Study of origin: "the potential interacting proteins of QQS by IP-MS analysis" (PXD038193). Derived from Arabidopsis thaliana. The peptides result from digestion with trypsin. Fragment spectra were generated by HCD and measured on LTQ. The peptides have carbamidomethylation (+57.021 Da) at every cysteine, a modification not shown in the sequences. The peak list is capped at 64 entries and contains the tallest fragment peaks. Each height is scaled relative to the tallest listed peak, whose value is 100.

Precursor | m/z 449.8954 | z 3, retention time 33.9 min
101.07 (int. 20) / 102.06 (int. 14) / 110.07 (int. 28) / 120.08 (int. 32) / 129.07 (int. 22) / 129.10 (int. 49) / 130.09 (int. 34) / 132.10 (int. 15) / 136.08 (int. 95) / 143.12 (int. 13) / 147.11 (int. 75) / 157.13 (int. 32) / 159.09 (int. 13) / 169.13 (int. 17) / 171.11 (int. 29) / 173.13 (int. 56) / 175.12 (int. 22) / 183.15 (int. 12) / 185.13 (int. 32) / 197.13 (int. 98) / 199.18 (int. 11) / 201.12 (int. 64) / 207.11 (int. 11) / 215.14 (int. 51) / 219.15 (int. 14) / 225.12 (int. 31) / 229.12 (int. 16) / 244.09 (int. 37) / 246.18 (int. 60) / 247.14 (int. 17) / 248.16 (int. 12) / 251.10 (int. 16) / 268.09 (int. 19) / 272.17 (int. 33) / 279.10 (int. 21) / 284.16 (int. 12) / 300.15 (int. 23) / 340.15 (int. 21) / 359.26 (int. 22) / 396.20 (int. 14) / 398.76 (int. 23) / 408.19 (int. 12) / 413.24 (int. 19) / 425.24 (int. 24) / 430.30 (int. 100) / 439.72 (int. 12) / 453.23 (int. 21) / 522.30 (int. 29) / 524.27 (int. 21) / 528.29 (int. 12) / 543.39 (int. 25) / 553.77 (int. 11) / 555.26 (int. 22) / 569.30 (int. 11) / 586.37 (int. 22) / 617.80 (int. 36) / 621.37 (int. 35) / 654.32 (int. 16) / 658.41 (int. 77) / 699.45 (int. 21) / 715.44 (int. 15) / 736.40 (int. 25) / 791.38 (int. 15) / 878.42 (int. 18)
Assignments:
110.07,imm. H
120.08,imm. F
129.10,y1-H2O
130.09,y1-NH3
143.12,a2
147.11,y1
171.11,b2
244.09,internal GAD
248.16,y2
300.15,internal ADL
396.20,y6++
408.19,y3
439.72,y7++
553.77,y9++
555.26,y4
617.80,y11++
654.32,y5
791.38,y6
878.42,y7
Rank 1: IGADLSHVFCTK (99%)
Neutral mass: 1346.664 Da; Residues whose order the peaks leave open: D4-L5